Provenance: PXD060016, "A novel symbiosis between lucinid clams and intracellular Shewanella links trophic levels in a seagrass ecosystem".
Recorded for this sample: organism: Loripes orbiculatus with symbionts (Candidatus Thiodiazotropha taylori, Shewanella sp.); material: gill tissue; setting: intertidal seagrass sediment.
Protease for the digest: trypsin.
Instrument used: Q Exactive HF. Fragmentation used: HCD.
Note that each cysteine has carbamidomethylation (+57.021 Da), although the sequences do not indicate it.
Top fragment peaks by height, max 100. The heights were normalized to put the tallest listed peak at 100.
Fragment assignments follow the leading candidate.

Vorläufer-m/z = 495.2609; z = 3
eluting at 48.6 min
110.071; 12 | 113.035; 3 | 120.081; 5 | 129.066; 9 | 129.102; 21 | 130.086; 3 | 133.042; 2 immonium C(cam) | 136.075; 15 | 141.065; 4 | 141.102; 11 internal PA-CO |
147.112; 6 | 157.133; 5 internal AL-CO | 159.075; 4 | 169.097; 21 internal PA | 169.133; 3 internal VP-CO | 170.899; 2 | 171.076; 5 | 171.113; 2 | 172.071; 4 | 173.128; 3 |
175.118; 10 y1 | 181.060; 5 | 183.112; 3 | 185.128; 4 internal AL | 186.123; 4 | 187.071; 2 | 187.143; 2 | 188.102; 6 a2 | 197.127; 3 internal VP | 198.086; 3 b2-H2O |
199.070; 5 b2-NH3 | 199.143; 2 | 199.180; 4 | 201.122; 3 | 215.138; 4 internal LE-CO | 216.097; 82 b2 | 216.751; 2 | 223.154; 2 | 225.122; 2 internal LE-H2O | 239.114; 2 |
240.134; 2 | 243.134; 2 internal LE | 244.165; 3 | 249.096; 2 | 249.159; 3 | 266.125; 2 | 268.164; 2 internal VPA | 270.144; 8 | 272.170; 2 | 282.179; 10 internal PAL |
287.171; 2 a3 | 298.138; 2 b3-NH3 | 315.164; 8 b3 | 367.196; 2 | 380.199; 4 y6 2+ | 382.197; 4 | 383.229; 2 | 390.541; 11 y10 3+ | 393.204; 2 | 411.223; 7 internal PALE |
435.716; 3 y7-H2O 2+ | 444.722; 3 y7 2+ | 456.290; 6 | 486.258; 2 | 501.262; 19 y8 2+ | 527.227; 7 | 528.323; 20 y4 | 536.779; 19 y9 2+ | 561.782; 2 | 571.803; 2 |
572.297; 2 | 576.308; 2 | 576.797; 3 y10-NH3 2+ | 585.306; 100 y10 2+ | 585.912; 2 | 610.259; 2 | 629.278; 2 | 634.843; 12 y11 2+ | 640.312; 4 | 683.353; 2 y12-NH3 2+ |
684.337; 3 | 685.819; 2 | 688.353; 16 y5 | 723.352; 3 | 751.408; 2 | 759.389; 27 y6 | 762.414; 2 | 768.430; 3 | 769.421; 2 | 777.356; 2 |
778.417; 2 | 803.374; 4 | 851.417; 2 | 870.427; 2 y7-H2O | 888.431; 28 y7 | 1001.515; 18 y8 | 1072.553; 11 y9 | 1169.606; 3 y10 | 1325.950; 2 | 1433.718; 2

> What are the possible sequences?
#1 TNVPALEACPQKR | 99%